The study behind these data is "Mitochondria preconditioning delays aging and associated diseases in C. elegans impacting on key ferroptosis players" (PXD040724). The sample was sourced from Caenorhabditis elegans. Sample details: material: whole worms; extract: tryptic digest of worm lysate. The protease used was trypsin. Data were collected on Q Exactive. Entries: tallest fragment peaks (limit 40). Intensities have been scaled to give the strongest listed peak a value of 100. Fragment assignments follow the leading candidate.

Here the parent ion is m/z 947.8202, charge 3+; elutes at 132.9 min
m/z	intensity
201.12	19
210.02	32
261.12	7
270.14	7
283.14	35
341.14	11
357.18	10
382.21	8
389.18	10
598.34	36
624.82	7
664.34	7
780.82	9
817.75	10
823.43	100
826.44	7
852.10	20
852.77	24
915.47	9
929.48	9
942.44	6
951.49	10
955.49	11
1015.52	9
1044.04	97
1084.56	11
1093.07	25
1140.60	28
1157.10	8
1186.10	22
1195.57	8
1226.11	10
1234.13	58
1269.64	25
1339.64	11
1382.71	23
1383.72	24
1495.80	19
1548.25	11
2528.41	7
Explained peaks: 598.34 [y4] | 357.18 [y5^2 +D] | 826.44 [y6 +L] | 955.49 [y7 +E] | 1140.60 [y9 +GK] | 1269.64 [y10 +E] | 1382.71 [y11 +L] | 1495.80 [y12 +I] | 915.47 [y15^2 +NGY] | 1093.07 [y19^2] | 1157.10 [y20^2 +Q] | 1234.13 [y22^2 +PG] | 852.10 [y23^3 +S] | 201.12 [b2 +IS] | 1084.56 [y19-NH3^2] | 270.14 [b3-H2O] | 283.14 [int(PGQ)] | 382.21 [int(PGQV)] | 1383.72 [y11 isotope]
Best candidate: ISSSPGQVGQANGYILEGKELDFYLR [near certain]
Modified residues: none; Elemental formula: C127H197N33O41; Theoretical neutral mass: 2840.4345 Da; Backbone bonds with an ion: 14 of 25; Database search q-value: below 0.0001; Protein's organism: Caenorhabditis elegans; Measured neutral mass: 2840.439 Da